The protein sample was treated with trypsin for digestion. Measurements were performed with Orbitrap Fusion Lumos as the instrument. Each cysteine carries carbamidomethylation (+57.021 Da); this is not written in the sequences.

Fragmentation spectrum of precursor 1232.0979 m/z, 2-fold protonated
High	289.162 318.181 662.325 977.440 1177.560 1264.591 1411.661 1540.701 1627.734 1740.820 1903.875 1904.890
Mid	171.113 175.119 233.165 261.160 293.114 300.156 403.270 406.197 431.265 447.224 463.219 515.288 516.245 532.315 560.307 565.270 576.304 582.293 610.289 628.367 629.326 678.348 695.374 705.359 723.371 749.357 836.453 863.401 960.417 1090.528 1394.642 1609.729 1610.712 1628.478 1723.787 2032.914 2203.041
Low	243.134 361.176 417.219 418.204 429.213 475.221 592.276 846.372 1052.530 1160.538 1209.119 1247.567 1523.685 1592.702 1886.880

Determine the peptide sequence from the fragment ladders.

The precursor, m/z 1232.0979 with charge state 2+, has neutral mass 2462.181 Da.

For the y series, read from the C-terminus and start from water plus a proton (19.018):
y1 175.119: +156.101 = R
y2 289.162: +114.043 = N
y3 418.204: +129.042 = E
y4 565.270: +147.066 = F
y5 662.325: +97.055 = P
y6 749.357: +87.032 = S
y7 863.401: +114.044 = N
y8 977.440: +114.039 = N
y9 1090.528: +113.088 = L/I
y10 1177.560: +87.032 = S
y11 1264.591: +87.031 = S
y12 1411.661: +147.070 = F
y13 1540.701: +129.040 = E
y14 1627.734: +87.033 = S
y15 1740.820: +113.086 = L/I
y16 1903.875: +163.055 = Y
y17 2032.914: +129.039 = E
The gap from the last y ion to the whole peptide (MH+) is 430.27, which corresponds to a gap of unknown composition

b ladder, starting at 1.007 for a proton, read from the N-terminus:
b2 261.160: +260.153 = perhaps F + L/I (order unknown)
b3 318.181: +57.021 = G
b4 431.265: +113.084 = L/I
b5 560.307: +129.042 = E
b6 723.371: +163.064 = Y
b7 836.453: +113.082 = L/I
b9 1052.530: +216.077 = perhaps D + T, or E + S (order unknown)

Combined: {260.153}GLEYLSEFSSLNNSPFENR. These steps give only the mass of each gap. Any L could be I.

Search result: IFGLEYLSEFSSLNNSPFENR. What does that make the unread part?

The gap of 260.153 is IF, calculated 260.152.
Whole peptide: calculated 2462.175 Da, measured 2462.181.

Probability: 99%
Peak labels:
171.113  internal-GL
175.119  y1
233.165  a2
243.134  internal-LE
261.160  b2
289.162  y2
293.114  internal-EY
300.156  internal-GLE
318.181  b3
403.270  a4
406.197  internal-LEY
418.204  y3
431.265  b4
447.224  internal-FGLE
463.219  internal-GLEY
532.315  a5
560.307  b5
565.270  y4
662.325  y5
695.374  a6
705.359  b6-H2O
723.371  b6
749.357  y6
836.453  b7
846.372  y7-NH3
863.401  y7
960.417  y8-NH3
977.440  y8
1052.530  b9
1090.528  y9
1160.538  y10-NH3
1177.560  y10
1247.567  y11-NH3
1264.591  y11
1394.642  y12-NH3
1411.661  y12
1523.685  y13-NH3
1540.701  y13
1609.729  y14-H2O
1610.712  y14-NH3
1627.734  y14
1723.787  y15-NH3
1740.820  y15
1903.875  y16
1904.890  y16 M+1
2032.914  y17
2203.041  y19